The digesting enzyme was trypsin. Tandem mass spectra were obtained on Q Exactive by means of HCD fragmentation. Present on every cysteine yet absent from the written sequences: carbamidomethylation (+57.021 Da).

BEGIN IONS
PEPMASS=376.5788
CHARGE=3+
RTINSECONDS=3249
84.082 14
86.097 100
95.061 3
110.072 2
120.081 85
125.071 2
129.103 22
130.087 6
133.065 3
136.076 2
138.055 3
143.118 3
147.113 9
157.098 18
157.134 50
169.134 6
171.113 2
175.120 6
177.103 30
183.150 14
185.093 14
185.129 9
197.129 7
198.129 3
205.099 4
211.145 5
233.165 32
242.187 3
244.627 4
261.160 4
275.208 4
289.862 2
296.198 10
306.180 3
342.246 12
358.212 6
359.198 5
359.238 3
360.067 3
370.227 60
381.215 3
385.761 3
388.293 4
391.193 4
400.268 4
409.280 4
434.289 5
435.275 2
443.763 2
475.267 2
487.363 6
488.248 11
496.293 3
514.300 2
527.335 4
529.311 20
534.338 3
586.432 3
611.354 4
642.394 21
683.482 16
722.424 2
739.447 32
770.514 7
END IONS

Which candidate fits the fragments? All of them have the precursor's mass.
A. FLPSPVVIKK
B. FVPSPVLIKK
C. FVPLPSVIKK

Answer: A

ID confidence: high
What each peak is:
- imm. K-NH3, 84.082
- imm. L/I, 86.097
- imm. F, 120.081
- y1-H2O+, 129.103
- y1-NH3+, 130.087
- y1+, 147.113
- int PS-CO, 157.098
- int PV-CO, 169.134
- int LP-CO, 183.150
- int PS, 185.093
- int PV, 197.129
- int LP, 211.145
- a2+, 233.165
- int IK, 242.187
- b2+, 261.160
- y2+, 275.208
- y8+++, 289.862
- int PVV, 296.198
- y6++, 342.246
- b3+, 358.212
- int PSPV, 381.215
- y7++, 385.761
- y3+, 388.293
- int PVVI, 409.280
- y8++, 434.289
- y4+, 487.363
- y5+, 586.432
- y6+, 683.482
- b7-H2O+, 722.424
- y7+, 770.514